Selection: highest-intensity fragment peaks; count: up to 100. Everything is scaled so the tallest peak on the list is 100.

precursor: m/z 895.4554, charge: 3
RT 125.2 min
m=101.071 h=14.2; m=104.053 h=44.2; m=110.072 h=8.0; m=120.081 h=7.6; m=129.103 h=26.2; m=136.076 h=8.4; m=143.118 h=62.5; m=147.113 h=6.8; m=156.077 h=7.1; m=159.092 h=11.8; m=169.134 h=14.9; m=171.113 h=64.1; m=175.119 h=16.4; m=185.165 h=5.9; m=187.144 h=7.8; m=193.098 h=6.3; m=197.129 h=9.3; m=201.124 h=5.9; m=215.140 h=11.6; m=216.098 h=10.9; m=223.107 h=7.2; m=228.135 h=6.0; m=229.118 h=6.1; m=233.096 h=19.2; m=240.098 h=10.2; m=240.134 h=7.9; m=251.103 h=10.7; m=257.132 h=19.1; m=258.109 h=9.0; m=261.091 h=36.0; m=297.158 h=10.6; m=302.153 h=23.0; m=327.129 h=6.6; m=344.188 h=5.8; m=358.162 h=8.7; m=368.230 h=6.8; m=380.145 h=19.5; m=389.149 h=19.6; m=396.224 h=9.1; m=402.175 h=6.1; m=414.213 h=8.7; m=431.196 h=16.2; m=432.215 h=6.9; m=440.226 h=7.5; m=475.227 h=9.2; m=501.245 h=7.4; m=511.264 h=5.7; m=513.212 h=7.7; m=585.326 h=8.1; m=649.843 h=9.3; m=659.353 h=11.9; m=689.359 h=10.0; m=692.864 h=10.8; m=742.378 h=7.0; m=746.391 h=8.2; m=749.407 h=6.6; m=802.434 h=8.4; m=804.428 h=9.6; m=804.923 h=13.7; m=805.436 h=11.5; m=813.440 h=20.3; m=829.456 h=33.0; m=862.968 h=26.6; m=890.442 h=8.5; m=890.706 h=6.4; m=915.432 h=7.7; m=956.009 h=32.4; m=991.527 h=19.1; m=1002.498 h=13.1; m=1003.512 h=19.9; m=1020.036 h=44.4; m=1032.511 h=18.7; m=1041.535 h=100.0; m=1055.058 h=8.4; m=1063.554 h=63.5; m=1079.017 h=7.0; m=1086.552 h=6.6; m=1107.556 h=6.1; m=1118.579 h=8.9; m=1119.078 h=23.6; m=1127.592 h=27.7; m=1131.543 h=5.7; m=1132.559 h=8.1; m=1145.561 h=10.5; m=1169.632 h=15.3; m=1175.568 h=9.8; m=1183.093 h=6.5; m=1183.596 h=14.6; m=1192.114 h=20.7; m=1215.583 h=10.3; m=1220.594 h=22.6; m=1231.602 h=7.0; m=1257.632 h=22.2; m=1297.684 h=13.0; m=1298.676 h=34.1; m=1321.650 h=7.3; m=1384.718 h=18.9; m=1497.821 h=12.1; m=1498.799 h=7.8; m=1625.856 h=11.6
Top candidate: AVMEQSGAWVQLSQKPDGINLQER, confident
Elemental formula: C115H186N34O38S
Monoisotopic mass: 2683.3388 Da
Precursor error: +2.1 ppm
Cleavages seen: 18 of 23
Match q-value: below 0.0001
Protein's organism: Homo sapiens
Order not fixed by the main ion series: A1-V2, P16-D17, G18-I19, N20-L21, Q22-E23
What each peak is: y9 = 1041.535, b2 = 171.113, y19++ = 1063.554, a2 = 143.118, y18++ = 1020.036, M immonium = 104.053, ME internal = 261.091, y7 = 829.456, y16++ = 956.009, y20++ = 1127.592, y15++ = 862.968, y20-NH3++ = 1119.078, b3 = 302.153, y22++ = 1257.632, y21++ = 1192.114, y14++ = 813.440, MEQ internal = 389.149, ME-CO internal = 233.096, y17++ = 991.527, y12 = 1384.718, y1 = 175.119, b4 = 431.196, y10 = 1169.632, y21-NH3++ = 1183.596, Q immonium = 101.071, y14-NH3++ = 804.923, y11 = 1297.684, y13 = 1497.821, y5 = 659.353, W immonium = 159.092, y14 = 1625.856, QS internal = 216.098, y12++ = 692.864, EQ-H2O internal = 240.098, y14-H2O++ = 804.428, EQ internal = 258.109, y3-H2O = 414.213, y19-NH3++ = 1055.058, y10++ = 585.326, y3 = 432.215, y13++ = 749.407, y21-H2O++ = 1183.093, VQ internal = 228.135, LS internal = 201.124

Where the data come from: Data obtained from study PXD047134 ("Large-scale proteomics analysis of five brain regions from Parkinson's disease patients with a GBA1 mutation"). The sample comes from Homo sapiens. Experimental condition: material: brain tissue; clinical group: idiopathic Parkinson's disease. The enzyme used for digestion was trypsin. Mass spectrometer: Q Exactive HF. Fragmentation method: HCD.